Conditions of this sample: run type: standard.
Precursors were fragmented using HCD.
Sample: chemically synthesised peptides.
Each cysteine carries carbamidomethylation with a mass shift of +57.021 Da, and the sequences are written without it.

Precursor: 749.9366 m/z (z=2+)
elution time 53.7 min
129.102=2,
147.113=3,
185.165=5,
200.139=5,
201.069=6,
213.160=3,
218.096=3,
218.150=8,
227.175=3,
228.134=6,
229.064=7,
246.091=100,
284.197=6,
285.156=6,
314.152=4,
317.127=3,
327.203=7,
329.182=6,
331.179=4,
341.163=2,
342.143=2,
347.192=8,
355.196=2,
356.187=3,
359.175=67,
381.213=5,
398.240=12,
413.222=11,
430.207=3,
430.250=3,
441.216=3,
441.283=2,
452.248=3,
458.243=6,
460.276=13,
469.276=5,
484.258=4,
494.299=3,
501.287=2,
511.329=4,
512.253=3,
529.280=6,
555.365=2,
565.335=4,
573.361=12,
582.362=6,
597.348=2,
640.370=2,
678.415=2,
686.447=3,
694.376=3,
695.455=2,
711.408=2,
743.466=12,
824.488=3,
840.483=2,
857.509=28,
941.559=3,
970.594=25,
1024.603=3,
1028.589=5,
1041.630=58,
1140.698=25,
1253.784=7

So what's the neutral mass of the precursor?
1497.859 Da [(m/z − 1.00728) × 2].

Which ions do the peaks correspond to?
147.113 = y1 +K; 218.150 = y2 +A; 347.192 = y3 +E; 460.276 = y4 +L; 573.361 = y5 +L; 686.447 = y6 +L; 743.466 = y7 +G; 857.509 = y8 +N; 970.594 = y9 +I; 1041.630 = y10 +A; 1140.698 = y11 +V; 1253.784 = y12 +L; 246.091 = b2 +MN; 359.175 = b3 +L; 458.243 = b4 +V; 529.280 = b5 +A; 129.102 = y1-H2O; 200.139 = y2-H2O; 329.182 = y3-H2O; 840.483 = y8-NH3; 1024.603 = y10-NH3; 229.064 = b2-NH3; 341.163 = b3-H2O; 441.216 = b4-NH3; 512.253 = b5-NH3; 218.096 = a2; 331.179 = a3; 430.250 = a4; 501.287 = a5; 185.165 = LV-CO internal; 213.160 = LV internal; 227.175 = LL internal; 228.134 = NL internal; 284.197 = LVA internal; 285.156 = ING internal; 327.203 = NLV internal; 398.240 = NLVA internal

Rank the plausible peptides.
MNLVAINGLLLEAK [almost certain, 99%]